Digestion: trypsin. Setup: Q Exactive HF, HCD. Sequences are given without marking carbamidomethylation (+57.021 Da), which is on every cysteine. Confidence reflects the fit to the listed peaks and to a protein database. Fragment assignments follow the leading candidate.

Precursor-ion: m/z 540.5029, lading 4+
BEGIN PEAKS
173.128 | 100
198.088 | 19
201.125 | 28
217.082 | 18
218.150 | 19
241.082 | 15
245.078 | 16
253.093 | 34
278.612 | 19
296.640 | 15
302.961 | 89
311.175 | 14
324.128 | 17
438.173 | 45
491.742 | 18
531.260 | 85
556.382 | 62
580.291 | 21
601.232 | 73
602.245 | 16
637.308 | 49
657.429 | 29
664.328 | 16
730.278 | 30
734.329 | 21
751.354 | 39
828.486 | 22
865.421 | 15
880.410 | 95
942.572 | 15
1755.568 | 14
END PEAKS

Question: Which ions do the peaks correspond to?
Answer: y2+ +AK 218.150; y5+ +PIK 556.382; y6+ +T 657.429; b2+ +DH 253.093; b3+ +A 324.128; b4+ +N 438.173; b5+ +Y 601.232; b6+ +E 730.278; y2-NH3+ 201.125

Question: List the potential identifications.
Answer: DHANYEEDENGDITPIKAK
ID confidence: firm

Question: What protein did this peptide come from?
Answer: M-phase phosphoprotein 6 (MPHOSPH6, Q99547), residues 134 to 152.

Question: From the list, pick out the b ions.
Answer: b2, b3, b4, b5 and b6.

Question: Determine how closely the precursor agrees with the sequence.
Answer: The m/z calculates to 540.5026, so the error is +0.5 ppm.

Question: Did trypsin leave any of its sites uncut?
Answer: 1, after K17.